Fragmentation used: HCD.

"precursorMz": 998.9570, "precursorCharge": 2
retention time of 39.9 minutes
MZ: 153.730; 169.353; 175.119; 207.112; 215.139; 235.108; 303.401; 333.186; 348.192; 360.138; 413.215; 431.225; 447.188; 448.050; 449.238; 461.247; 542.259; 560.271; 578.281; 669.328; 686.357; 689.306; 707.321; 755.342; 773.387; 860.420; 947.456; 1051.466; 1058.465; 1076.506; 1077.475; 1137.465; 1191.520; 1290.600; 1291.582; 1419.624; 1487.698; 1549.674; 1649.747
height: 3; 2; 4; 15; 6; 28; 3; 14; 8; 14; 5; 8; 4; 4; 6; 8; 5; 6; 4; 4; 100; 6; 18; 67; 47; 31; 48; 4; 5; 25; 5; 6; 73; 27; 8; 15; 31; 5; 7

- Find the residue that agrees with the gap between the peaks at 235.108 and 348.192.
  For a gap of 113.084, the match is leucine or isoleucine (L/I), with residue mass 113.084.

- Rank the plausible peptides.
  1. SFITEEVDESSSPQQGTR (very high)

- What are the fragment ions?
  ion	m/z
y1	175.119
a2	207.112
int(IT)	215.139
b2	235.108
y3	333.186
b3	348.192
int(TEE)	360.138
b4-H2O	431.225
b4	449.238
y4	461.247
b5-H2O	560.271
b5	578.281
y6-NH3	669.328
y6	686.357
b6-H2O	689.306
b6	707.321
y7	773.387
y8	860.420
y9	947.456
y10-H2O	1058.465
y10	1076.506
y11	1191.520
y12	1290.600
y13	1419.624
y15	1649.747

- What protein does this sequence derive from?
  E3 ubiquitin-protein ligase MGRN1 (MGRN1, O60291), residues 495 to 512.